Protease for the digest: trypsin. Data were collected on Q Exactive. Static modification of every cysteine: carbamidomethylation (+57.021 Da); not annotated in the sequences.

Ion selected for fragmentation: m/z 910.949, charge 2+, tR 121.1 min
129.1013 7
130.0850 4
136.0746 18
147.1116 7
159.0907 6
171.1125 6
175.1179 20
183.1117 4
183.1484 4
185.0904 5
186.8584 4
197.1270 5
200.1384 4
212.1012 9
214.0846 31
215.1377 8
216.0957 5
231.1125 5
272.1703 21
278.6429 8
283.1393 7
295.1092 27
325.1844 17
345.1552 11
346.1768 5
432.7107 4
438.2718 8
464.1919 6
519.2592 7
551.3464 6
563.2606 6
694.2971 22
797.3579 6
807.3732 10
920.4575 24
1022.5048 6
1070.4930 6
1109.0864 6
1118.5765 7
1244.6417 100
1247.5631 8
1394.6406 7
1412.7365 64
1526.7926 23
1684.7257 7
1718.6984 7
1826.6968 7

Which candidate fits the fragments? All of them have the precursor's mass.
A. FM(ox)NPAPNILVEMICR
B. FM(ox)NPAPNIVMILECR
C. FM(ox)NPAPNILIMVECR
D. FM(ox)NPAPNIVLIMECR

FM(ox)NPAPNILIMVECR, candidate C. b and y ions that find a matching peak: 7 for A, 7 for B, 10 for C and 7 for D.

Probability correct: 0.99
Peak annotations: y1 = 175.1179, internal NP = 212.1012, b2-CH4SO = 231.1125, internal NPA = 283.1393, b2 = 295.1092, internal PNI = 325.1844, b3-CH4SO = 345.1552, internal PNIL = 438.2718, y3 = 464.1919, y4 = 563.2606, y5 = 694.2971, y6 = 807.3732, y7 = 920.4575, y10 = 1244.6417, y12 = 1412.7365, y13 = 1526.7926